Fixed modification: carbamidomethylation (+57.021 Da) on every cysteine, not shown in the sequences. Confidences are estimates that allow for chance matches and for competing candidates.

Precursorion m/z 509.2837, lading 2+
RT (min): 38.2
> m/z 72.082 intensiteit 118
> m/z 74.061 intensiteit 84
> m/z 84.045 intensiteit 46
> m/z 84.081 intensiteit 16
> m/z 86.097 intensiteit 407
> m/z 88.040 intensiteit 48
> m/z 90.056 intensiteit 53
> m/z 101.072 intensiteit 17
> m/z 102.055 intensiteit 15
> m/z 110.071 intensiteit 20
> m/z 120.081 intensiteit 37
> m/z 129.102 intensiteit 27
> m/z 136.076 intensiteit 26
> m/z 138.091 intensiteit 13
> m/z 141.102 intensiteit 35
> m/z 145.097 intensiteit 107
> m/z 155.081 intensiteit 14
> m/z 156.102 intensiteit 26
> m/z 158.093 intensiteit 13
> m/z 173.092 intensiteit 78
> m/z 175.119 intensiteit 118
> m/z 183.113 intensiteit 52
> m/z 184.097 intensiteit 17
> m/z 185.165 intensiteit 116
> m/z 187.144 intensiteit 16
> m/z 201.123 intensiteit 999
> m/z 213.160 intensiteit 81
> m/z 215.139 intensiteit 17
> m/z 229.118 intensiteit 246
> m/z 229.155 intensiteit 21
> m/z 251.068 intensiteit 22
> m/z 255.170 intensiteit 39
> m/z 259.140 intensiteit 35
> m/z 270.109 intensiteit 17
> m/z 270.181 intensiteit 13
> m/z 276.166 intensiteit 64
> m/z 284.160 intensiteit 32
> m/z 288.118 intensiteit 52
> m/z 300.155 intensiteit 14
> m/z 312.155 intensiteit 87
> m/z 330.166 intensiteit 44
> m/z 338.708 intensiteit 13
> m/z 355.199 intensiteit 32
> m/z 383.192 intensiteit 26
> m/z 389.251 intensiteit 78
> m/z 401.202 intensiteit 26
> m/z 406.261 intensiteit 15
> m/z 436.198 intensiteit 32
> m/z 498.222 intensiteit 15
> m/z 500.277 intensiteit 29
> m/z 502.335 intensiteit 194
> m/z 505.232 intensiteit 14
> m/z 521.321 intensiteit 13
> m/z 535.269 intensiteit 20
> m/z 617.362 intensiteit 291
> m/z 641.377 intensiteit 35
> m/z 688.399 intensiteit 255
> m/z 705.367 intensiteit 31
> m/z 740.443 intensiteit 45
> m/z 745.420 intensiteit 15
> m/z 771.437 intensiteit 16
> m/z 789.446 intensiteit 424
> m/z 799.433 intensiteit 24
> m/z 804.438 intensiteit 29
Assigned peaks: 74.06 is imm T, 86.10 is imm L/I, 88.04 is a1, 145.10 is internal TA-CO, 155.08 is internal TA-H2O, 158.09 is y1-NH3, 173.09 is internal TA, 175.12 is y1, 187.14 is internal LT-CO, 201.12 is a2, 215.14 is internal LT, 229.12 is b2, 259.14 is y2-NH3, 270.11 is internal TAD-H2O, 276.17 is y2, 288.12 is internal TAD, 300.16 is internal ADL, 312.16 is b3-H2O, 330.17 is b3, 383.19 is b4-H2O, 389.25 is y3, 401.20 is b4, 498.22 is b5-H2O, 500.28 is p-H2O²⁺, 502.34 is y4, 617.36 is y5, 688.40 is y6, 771.44 is y7-H2O, 789.45 is y7
Leading candidate: DLTADLITR (0.99)
Modified residues: none; Theoretical neutral mass: 1016.5502 Da; Precursor mass error: +2.6 ppm; Intensity explained: 77%; Bond coverage: 7 of 8; From protein: Organic solvent tolerance protein (MXAN_2708, Q1D8U8); Protein positions: 375-383; Residues whose order the peaks leave open: D1-L2

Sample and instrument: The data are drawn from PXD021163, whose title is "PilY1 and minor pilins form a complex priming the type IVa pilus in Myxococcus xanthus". Source species: Myxococcus xanthus DK 1622. Digestion of the proteins employed trypsin. Instrument: Q Exactive.